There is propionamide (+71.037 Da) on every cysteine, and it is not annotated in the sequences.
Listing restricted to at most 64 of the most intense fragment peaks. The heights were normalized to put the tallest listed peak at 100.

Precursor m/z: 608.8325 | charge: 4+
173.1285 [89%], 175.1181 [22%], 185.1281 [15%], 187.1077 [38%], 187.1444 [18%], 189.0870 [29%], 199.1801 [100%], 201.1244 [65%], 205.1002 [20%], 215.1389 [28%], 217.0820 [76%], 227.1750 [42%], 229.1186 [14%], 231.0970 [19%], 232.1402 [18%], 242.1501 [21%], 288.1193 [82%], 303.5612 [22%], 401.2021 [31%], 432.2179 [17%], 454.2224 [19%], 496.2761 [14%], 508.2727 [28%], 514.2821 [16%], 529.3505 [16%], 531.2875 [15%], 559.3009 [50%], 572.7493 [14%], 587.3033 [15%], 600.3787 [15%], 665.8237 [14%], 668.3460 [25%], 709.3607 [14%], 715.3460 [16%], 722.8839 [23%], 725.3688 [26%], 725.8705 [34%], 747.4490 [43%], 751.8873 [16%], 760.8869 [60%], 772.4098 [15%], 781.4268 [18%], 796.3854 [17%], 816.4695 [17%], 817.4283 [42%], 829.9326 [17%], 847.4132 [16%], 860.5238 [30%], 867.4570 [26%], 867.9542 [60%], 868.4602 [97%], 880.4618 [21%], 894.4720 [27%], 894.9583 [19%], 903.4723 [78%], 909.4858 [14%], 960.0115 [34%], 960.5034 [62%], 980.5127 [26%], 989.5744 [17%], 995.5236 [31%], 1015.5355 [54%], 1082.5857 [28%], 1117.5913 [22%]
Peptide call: ILSEALATLATEHHELEQSLVK [strong, 90%]
Molecular formula: C107H178N28O36 | Monoisotopic mass: 2431.2959 Da | Error: +2.1 ppm | Bonds covered: 9 of 21 | Protein match: Oxysterol-binding protein (OSBPL1A, A0A3Q1MG93) | Protein positions: 442-463 | Taxon: Bos taurus | Observed mass: 2431.301 Da | Order not fixed by the main ion series: S3-E4, T11-H13, H14-K22
Explained peaks: a2 at 199.1801, y4-NH3^2 at 215.1389, b2 at 227.1750, int SEA at 288.1193, int LSEA at 401.2021, b5-H2O at 496.2761, b5 at 514.2821, y12^2 at 725.3688, y12^2+i at 725.8705, y13-H2O^2 at 751.8873, y13^2 at 760.8869, y14^2 at 817.4283, y15^2 at 867.9542, y15^2+i at 868.4602, y16-H2O^2 at 894.4720, y16-NH3^2 at 894.9583, y16^2 at 903.4723, y17^2 at 960.0115, y18^2 at 995.5236, y9 at 1082.5857

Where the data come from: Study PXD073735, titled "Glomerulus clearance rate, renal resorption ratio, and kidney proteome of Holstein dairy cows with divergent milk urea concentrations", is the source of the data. Sample from Bos taurus. Conditions of this sample: strain: German Holstein; material: kidney cortex and medulla; medium: total mixed ration, 15% crude protein. Proteins were subjected to digestion with trypsin. Instrument: Q Exactive HF.